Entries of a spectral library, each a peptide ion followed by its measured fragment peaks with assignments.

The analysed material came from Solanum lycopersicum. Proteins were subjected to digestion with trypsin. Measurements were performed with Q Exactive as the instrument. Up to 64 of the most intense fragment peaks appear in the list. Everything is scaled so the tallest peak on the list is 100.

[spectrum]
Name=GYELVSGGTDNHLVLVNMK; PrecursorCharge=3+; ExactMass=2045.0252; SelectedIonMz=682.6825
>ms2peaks
• 110.071 : 10 H immonium
• 120.081 : 14
• 129.102 : 16 y(1)-H2O
• 130.086 : 12 y(1)-NH3
• 136.076 : 76 Y immonium
• 147.113 : 24 y(1)
• 157.134 : 18
• 175.119 : 4
• 185.129 : 10
• 185.164 : 12 int(LV-CO)
• 193.097 : 100 a(2)
• 197.130 : 4
• 213.160 : 7 int(LV)
• 215.139 : 16 int(EL-CO)
• 221.092 : 66 b(2)
• 226.119 : 3
• 235.144 : 17
• 243.134 : 13 int(EL)
• 263.139 : 4
• 265.119 : 3 int(YE-CO)
• 278.154 : 16 y(2)
• 293.113 : 4 int(YE)
• 350.135 : 48 b(3)
• 372.225 : 9
• 375.170 : 8 y(3)-NH3
• 392.196 : 23 y(3)
• 393.204 : 3
• 449.208 : 3
• 463.222 : 9 b(4)
• 491.267 : 11 y(4)
• 534.300 : 3 y(9)++
• 604.354 : 13 y(5)
• 636.285 : 8
• 669.258 : 7
• 670.854 : 3 y(12)++
• 699.368 : 11 y(13)++
• 703.420 : 13 y(6)
• 734.374 : 11 y(14)-NH3++
• 742.881 : 28 y(14)++
• 743.382 : 30 y(14)++ isotope
• 782.345 : 10
• 792.419 : 18 y(15)++
• 794.382 : 3
• 801.342 : 7
• 802.345 : 10
• 803.336 : 6
• 816.505 : 11 y(7)
• 848.950 : 3 y(16)++
• 881.412 : 20
• 907.449 : 3
• 916.444 : 4
• 936.421 : 7
• 953.558 : 3 y(8)
• 971.450 : 4
• 972.444 : 13
• 976.496 : 3
• 994.492 : 12
• 1075.558 : 3
• 1093.560 : 12
• 1100.485 : 3
• 1101.483 : 12
• 1120.551 : 3
• 1207.616 : 8
• 1484.775 : 4 y(14)
Estimated probability: 99%

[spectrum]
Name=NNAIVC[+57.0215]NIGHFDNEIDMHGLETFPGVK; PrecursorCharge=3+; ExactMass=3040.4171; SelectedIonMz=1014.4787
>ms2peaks
• 110.072 : 18 H immonium
• 120.081 : 3 F immonium
• 129.102 : 10 y(1)-H2O
• 130.086 : 3 y(1)-NH3
• 147.113 : 9 y(1)
• 155.081 : 4 int(PG)
• 184.072 : 4
• 195.088 : 4 int(GH)
• 212.067 : 11 b(2)-NH3
• 226.155 : 4
• 229.093 : 66 b(2)
• 254.150 : 8 int(PGV)
• 272.135 : 3 a(3)
• 283.104 : 8 b(3)-NH3
• 299.171 : 3 int(NAI)
• 300.130 : 100 b(3)
• 368.195 : 4
• 385.219 : 4 a(4)
• 396.188 : 4 b(4)-NH3
• 400.256 : 57 y(4)
• 413.214 : 24 b(4)
• 512.284 : 4 b(5)
• 542.795 : 11 y(10)++
• 547.325 : 10 y(5)
• 591.313 : 3
• 648.375 : 7 y(6)
• 681.317 : 3
• 777.412 : 9 y(7)
• 890.488 : 3 y(8)
• 927.401 : 3
• 947.525 : 30 y(9)
• 975.461 : 4
• 1009.827 : 3
• 1043.488 : 8 y(18)++
• 1048.470 : 3
• 1072.003 : 19 y(19)++
• 1084.580 : 12 y(10)
• 1087.426 : 3
• 1129.030 : 4
• 1185.557 : 4 y(21)++
• 1186.064 : 8 y(21)++ isotope
• 1186.550 : 9
• 1194.547 : 6
• 1215.607 : 13 y(11)
• 1234.615 : 3
• 1242.583 : 3
• 1257.074 : 3 y(22)-NH3++
• 1257.578 : 7 y(22)-NH3++ isotope
• 1265.580 : 11 y(22)++
• 1266.571 : 16
• 1306.612 : 8 y(23)-NH3++
• 1315.105 : 10 y(23)++
• 1315.612 : 29 y(23)++ isotope
• 1316.597 : 20
• 1330.650 : 11 y(12)
• 1371.661 : 8 y(24)++
• 1407.674 : 4
• 1415.625 : 4
• 1443.722 : 3 y(13)
• 1470.677 : 3
• 1572.765 : 3 y(14)
• 1744.750 : 3
• 1802.857 : 7
• 1949.957 : 3
Estimated probability: 99%

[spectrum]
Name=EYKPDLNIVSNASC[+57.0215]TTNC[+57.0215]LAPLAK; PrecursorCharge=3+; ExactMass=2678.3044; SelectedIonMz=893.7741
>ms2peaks
• 129.102 : 46 y(1)-H2O
• 130.086 : 5 y(1)-NH3
• 133.043 : 5 C(cam) immonium
• 136.076 : 7 Y immonium
• 147.113 : 9 y(1)
• 183.150 : 4 int(PL-CO)
• 186.087 : 4 int(NA)
• 200.140 : 6 y(2)-H2O
• 201.124 : 4 y(2)-NH3
• 202.082 : 8 int(SN)
• 211.144 : 6 int(PL)
• 213.087 : 3 int(PD)
• 218.150 : 24 y(2)
• 228.135 : 5 int(LN)
• 248.072 : 4 int(SC[+57.0215])
• 265.119 : 7 a(2)
• 273.119 : 6 int(SNA)
• 282.181 : 7 int(LAP)
• 326.172 : 3 int(PDL)
• 331.234 : 5 y(3)
• 342.202 : 10
• 410.278 : 3 y(4)-H2O
• 422.207 : 3
• 428.287 : 100 y(4)
• 440.214 : 10 int(PDLN)
• 441.210 : 3
• 478.250 : 4 b(8)-H2O++
• 481.315 : 3
• 499.324 : 25 y(5)
• 525.305 : 3
• 553.298 : 12 int(PDLNI)
• 612.410 : 8 y(6)
• 615.280 : 3 b(5)-H2O
• 652.366 : 9 int(PDLNIV)
• 663.843 : 6 b(12)-H2O++
• 666.838 : 3
• 672.846 : 4 b(12)++
• 681.394 : 7
• 728.364 : 4 b(6)-H2O
• 772.437 : 11 y(7)
• 780.459 : 6
• 825.388 : 5
• 842.405 : 10 b(7)-H2O
• 843.394 : 7 b(7)-NH3
• 860.414 : 20 b(7)
• 886.481 : 18 y(8)
• 924.480 : 6
• 955.490 : 11 b(8)-H2O
• 973.499 : 17 b(8)
• 987.531 : 18 y(9)
• 1054.564 : 6 b(9)-H2O
• 1055.553 : 4
• 1072.570 : 8 b(9)
• 1088.578 : 17 y(10)
• 1136.541 : 3
• 1248.606 : 13 y(11)
• 1273.650 : 4 b(11)
• 1332.659 : 11
• 1335.639 : 19 y(12)
• 1344.676 : 3 b(12)
• 1406.686 : 5 y(13)
• 1520.734 : 3 y(14)
• 1590.721 : 3 y(15)-NH3
• 1607.756 : 7 y(15)
Estimated probability: 99%